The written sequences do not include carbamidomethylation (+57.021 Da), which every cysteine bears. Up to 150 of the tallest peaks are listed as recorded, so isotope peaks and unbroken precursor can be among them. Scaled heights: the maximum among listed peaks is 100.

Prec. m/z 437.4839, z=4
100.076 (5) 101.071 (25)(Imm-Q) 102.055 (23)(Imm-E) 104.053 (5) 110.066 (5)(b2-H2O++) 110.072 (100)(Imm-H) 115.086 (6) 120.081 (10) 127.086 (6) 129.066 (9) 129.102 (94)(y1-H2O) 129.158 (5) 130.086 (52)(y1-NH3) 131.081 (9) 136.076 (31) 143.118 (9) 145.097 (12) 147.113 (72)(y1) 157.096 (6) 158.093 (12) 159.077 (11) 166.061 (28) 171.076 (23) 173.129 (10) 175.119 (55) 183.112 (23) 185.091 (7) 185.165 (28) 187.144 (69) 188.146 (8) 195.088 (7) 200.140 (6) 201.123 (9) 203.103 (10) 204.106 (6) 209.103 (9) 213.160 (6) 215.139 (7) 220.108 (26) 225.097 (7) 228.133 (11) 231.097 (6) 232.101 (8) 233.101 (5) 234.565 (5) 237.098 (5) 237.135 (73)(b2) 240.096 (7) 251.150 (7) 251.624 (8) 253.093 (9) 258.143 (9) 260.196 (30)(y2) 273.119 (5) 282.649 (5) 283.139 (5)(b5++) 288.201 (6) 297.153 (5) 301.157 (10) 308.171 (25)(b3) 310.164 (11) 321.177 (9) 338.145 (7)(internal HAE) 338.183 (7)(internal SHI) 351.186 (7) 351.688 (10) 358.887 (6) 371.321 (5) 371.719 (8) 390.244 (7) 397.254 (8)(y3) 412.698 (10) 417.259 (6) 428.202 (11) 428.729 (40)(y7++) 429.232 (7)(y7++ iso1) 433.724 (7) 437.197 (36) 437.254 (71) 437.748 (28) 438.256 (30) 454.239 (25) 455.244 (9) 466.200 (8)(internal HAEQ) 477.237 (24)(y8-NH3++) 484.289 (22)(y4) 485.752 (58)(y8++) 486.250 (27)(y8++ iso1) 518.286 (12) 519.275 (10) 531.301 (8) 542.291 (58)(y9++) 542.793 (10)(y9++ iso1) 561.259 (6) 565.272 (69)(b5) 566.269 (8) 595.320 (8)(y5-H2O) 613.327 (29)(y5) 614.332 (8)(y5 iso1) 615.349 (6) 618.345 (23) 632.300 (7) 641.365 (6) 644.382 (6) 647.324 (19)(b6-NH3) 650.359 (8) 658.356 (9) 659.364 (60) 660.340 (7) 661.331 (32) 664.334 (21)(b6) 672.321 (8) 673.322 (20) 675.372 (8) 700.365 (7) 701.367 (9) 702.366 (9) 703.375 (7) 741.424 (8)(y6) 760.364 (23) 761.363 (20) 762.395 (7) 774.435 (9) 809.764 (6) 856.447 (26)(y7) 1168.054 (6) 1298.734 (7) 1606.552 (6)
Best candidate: VHAEQVLNDKESHIK
Chance of being right: 0.99
Elemental formula: C75H123N23O25
Calculated monoisotopic mass: 1745.9060 Da
Precursor mass error: +0.3 ppm
Explained intensity: 44%
Cleavages seen: 12 of 14
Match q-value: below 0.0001
Protein: Melanoma inhibitory activity protein 2 (MIA2, Q96PC5)
Measured neutral mass: 1745.906 Da
Order taken from the database: V1-H2, E4-Q5

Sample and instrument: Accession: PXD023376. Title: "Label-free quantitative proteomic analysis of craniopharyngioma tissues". Source species: Homo sapiens. The sample: material: tumor tissue; clinical group: papillary craniopharyngioma. The digestion used trypsin. For these measurements the instrument was Q Exactive Plus and fragmentation was done by HCD.